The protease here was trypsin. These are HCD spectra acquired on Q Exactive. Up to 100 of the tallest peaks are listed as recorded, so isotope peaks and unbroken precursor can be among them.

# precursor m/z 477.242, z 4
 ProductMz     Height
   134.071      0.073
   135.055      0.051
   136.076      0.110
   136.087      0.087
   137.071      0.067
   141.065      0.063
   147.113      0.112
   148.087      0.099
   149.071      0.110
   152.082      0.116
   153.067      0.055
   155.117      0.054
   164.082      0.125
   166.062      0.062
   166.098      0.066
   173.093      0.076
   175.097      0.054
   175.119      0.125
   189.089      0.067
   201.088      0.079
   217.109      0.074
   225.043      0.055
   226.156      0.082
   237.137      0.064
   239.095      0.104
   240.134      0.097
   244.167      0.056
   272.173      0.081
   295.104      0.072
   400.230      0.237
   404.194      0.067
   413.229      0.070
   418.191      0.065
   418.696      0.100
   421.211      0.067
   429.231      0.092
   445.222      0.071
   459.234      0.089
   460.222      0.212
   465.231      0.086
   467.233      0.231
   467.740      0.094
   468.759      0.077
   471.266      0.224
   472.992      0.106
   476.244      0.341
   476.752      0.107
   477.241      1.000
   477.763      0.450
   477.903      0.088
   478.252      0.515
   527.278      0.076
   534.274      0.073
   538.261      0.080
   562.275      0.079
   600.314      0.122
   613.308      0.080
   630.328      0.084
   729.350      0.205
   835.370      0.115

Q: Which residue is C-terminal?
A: Arginine [R].

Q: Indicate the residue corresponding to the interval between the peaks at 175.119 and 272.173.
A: Subtraction gives 97.054, which matches the residue mass of proline (P) (97.053).

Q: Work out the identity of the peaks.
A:
mz,ion
175.119,y1
272.173,y2
400.230,y4
418.191,b8-H2O 2+
429.231,y8 2+
459.234,y13 3+
471.266,y5
472.992,prec-NH3 4+
477.241,prec 4+
527.278,y10 2+
600.314,y6
729.350,y7
835.370,b8-H2O

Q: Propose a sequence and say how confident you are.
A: EGTDKANHVPKEEAGAPR (secure)

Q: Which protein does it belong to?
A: Liprin-alpha-3 (PPFIA3, O75145, Homo sapiens), residues 687 to 704.

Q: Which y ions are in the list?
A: y1, y2, y4, y5, y6, y7, y8, y10 and y13.